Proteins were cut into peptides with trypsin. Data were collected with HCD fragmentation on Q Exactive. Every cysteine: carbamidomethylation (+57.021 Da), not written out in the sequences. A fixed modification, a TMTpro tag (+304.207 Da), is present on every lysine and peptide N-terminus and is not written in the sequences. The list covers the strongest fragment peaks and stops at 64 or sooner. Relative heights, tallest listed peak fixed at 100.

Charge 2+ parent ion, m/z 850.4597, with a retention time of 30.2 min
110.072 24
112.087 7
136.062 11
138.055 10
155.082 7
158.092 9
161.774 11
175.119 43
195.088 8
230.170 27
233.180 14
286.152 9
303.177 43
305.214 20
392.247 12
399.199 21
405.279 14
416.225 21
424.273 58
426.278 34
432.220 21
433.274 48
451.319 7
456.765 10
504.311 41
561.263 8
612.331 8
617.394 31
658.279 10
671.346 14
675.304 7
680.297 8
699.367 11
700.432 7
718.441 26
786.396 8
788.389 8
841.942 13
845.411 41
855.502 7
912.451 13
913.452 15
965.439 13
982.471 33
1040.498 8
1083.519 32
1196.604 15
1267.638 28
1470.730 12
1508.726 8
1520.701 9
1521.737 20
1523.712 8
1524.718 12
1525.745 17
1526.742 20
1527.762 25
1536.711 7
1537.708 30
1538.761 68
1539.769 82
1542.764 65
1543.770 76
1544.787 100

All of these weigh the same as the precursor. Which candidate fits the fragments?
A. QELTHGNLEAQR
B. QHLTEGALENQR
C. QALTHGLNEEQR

Candidate C.

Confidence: 0.99
Assigned peaks:
433.27	b1
303.18	y2
175.12	y1
845.41	y7
504.31	b2
982.47	y8
1083.52	y9
617.39	b3
1267.64	y11
718.44	b4
110.07	Imm-H
432.22	y3
305.21	intact tag
1196.60	y10
405.28	a1
841.94	parent-NH3++
965.44	y8-NH3
699.37	b10++
456.77	b6++
658.28	y5-NH3
286.15	y2-NH3
158.09	y1-NH3
788.39	y6
561.26	y4
675.30	y5
700.43	b4-H2O
112.09	Imm-R-NH3
855.50	b5